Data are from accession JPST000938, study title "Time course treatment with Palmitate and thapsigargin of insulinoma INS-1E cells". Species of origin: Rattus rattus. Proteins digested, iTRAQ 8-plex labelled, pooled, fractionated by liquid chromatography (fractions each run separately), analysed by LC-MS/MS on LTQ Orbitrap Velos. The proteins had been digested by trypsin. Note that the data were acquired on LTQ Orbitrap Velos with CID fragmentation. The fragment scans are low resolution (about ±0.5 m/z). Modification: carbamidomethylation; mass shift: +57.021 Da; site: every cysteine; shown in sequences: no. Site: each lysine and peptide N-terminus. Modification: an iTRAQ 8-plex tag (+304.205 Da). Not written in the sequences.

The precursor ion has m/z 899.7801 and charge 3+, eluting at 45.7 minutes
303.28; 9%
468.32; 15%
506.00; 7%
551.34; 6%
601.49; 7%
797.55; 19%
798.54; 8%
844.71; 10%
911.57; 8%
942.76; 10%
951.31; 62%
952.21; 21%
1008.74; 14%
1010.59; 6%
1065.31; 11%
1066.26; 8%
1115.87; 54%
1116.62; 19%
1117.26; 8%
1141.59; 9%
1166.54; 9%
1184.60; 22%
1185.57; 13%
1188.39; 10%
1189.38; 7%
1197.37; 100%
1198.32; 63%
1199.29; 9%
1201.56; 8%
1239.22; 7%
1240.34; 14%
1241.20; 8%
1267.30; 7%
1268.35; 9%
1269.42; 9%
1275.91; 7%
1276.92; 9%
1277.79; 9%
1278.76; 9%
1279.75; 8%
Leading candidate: YTIDNVSSLAQPEEEEREQR
Probability: 90%
PTMs: only the fixed ones; Elemental formula: C106[13C]7H181N32[15N]O43; Monoisotopic mass: 2696.3196 Da; Matched intensity: 40%; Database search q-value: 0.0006; Protein: Tectonic-like complex member MKS1 (Mks1, Q499Q5); Residues the ladder does not order: S7-Q11, P12-E18, Q19-R20
Interpreted peaks: {"y16++": 951.31, "y19++": 1115.87, "b8 or y9-NH3": 1184.60, "b4 or b12++": 797.55, "b1": 468.32, "y17++": 1008.74, "y18++": 1065.31, "y14++": 844.71, "b8-H2O": 1166.54, "y2": 303.28, "b5": 911.57, "y9": 1201.56, "y9++": 601.49, "b2-H2O": 551.34, "b6": 1010.59}